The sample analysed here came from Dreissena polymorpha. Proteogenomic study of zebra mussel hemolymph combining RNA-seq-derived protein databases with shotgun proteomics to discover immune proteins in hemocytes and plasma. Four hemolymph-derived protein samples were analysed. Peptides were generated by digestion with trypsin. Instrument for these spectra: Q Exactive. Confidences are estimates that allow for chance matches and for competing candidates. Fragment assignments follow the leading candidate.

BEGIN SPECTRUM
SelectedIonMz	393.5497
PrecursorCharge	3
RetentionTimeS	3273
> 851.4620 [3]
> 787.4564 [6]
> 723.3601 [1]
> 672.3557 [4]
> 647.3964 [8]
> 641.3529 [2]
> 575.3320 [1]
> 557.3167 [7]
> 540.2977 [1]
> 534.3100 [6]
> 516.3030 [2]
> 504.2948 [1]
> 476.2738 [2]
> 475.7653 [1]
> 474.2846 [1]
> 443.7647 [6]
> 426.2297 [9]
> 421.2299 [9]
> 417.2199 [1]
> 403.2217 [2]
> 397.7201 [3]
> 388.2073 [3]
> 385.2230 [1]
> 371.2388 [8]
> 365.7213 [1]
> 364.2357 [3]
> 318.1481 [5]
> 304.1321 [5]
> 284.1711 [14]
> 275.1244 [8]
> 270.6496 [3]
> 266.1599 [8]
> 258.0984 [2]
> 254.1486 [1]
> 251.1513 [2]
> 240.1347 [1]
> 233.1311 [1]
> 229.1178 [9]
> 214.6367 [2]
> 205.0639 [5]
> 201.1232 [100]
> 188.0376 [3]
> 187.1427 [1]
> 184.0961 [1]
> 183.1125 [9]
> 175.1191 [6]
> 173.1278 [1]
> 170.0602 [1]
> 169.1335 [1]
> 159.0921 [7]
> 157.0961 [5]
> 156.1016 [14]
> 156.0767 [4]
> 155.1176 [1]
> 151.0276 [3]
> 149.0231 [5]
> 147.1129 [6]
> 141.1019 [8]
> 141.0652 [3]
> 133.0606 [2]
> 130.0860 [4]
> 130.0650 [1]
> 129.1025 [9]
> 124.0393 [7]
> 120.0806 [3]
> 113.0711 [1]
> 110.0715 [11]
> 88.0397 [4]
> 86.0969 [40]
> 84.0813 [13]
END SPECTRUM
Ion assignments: imm K-17 at 84.0813, imm L/I at 86.0969, a1 at 88.0397, imm H at 110.0715, y1-18 at 129.1025, y1-17 at 130.0860, y1 at 147.1129, int VG at 157.0961, a2 at 201.1232, int GM[+15.9949] at 205.0639, b2 at 229.1178, int LH at 251.1513, y2-18 at 266.1599, int HH at 275.1244, y2 at 284.1711, int VGM[+15.9949] at 304.1321, int GM[+15.9949]L at 318.1481, int LLH at 364.2357, y6-64(2+) at 365.7213, int LHH at 388.2073, y6(2+) at 397.7201, y3-18 at 403.2217, y3 at 421.2299, y7(2+) at 426.2297, y8-64(2+) at 443.7647, y8(2+) at 475.7653, y4-18 at 516.3030, y4 at 534.3100, y5 at 647.3964, y7-64 at 787.4564, y7 at 851.4620
Plausible peptides:
  DIVGM[+15.9949]LLHHK	almost certain
Molecular formula: C52H87N15O14S
Matched intensity: 71%
Bond coverage: 8 of 9
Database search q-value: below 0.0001
Protein match: Protein kinase domain-containing protein (DPMN_108067, A0A9D4K8C6)
Protein positions: 81-90
Organism: Dreissena polymorpha